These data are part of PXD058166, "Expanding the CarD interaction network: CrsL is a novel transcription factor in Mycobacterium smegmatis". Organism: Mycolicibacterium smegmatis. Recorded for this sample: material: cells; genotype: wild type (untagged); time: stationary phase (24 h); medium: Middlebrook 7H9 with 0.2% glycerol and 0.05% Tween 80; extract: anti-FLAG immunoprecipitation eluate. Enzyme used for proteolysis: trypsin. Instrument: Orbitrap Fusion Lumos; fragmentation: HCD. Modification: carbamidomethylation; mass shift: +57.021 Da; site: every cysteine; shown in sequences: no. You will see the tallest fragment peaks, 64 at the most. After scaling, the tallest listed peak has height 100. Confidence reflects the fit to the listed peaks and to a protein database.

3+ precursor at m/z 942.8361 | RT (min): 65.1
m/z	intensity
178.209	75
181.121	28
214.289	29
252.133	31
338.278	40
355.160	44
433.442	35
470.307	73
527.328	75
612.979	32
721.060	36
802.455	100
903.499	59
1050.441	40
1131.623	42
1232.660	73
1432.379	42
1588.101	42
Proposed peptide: VSIDAPTGDVATVPATVTDLTFQGPVVR
Match probability: 0.60
Precursor neutral mass: 2825.486 Da
Peak labels:
470.307 → y4
527.328 → y5
802.455 → y7
903.499 → y8
1131.623 → y10
1232.660 → y11